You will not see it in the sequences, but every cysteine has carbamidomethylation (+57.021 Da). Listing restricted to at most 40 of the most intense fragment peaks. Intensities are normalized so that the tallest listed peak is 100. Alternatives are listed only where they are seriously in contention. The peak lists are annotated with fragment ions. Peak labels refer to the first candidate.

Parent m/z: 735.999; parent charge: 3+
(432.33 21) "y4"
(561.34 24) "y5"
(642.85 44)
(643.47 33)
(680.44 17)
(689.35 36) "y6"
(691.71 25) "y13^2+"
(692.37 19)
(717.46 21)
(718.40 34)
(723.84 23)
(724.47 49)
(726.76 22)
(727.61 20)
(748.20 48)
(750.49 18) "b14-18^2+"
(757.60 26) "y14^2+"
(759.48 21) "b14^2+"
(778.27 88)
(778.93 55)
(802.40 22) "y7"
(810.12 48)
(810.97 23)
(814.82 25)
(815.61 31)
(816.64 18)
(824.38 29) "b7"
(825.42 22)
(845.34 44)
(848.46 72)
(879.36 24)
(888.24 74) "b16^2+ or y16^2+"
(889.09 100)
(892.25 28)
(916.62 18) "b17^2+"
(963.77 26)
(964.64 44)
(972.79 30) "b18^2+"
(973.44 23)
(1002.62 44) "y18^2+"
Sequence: AMDLFDMGEGYSSLQEGLSR (0.99)
Modifications: none
Formula: C93H144N24O34S2
Monoisotopic mass: 2204.9718 Da
Explained intensity: 28%
Measured neutral mass: 2204.975 Da
Stretches of unproven order: A1-M2, D3-D6, G8-S13, S19-R20

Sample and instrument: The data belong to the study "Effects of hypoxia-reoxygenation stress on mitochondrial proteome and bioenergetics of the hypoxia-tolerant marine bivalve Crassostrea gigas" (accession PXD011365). Sample from Magallana gigas. Conditions of this sample: material: gill mitochondria; extract: phosphoprotein-enriched mitochondrial proteins. Proteins were proteolysed with trypsin. Expect fragment mass errors of up to 0.5 m/z.